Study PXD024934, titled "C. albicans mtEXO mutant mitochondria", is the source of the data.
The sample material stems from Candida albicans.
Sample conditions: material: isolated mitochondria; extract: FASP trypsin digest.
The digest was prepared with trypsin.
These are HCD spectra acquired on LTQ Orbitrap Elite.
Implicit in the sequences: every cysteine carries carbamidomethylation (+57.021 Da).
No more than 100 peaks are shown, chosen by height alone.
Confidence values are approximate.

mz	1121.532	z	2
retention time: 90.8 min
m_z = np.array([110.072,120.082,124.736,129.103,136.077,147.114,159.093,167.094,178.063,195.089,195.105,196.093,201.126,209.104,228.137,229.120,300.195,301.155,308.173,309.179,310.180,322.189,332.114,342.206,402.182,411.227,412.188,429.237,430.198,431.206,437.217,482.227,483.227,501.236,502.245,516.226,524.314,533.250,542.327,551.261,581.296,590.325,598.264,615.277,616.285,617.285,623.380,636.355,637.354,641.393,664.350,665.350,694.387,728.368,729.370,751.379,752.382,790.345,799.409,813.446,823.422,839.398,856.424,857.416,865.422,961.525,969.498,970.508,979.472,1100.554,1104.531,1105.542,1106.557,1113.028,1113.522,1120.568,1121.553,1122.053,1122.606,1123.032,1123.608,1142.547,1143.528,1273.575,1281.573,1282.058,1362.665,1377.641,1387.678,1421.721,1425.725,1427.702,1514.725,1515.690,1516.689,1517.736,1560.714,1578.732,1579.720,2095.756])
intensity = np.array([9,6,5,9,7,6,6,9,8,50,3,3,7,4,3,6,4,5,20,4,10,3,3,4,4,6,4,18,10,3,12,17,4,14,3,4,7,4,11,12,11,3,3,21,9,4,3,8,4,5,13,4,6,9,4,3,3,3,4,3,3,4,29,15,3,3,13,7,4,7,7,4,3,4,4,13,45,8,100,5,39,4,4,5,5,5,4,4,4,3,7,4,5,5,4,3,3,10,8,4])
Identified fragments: 110.072 imm(H); 129.103 y1-H2O+; 136.077 imm(Y); 147.114 y1+; 167.094 a2+; 195.089 b2+; 196.093 b2+ iso1; 201.126 int IS; 228.137 int NI; 301.155 y3+; 308.173 b3+; 309.179 b3+ iso1; 412.188 y4-H2O+; 430.198 y4+; 437.217 b4+; 501.236 y5+; 533.250 b5-H2O+; 551.261 b5+; 598.264 y6-NH3+; 615.277 y6+; 616.285 y6+ iso1; 617.285 y6+ iso2; 636.355 a6+; 637.354 a6+ iso1; 664.350 b6+; 665.350 b6+ iso1; 728.368 y7+; 729.370 y7+ iso1; 751.379 b7+; 752.382 b7+ iso1; 799.409 y8+; 839.398 y9-NH3+; 856.424 y9+; 865.422 b8+; 969.498 y10+; 970.508 y10+ iso1; 979.472 b9+; 1100.554 y11+; 1113.028 p-NH3++; 1113.522 p-NH3++ iso1; 1142.547 b10+; 1273.575 b11+; 1377.641 y13+; 1514.725 b14+; 1560.714 y15-H2O+; 1578.732 y15+
ID: GHLENISNNYMIGAINAEN[-17.0265]GK 70%
Precursor neutral mass: 2241.049 Da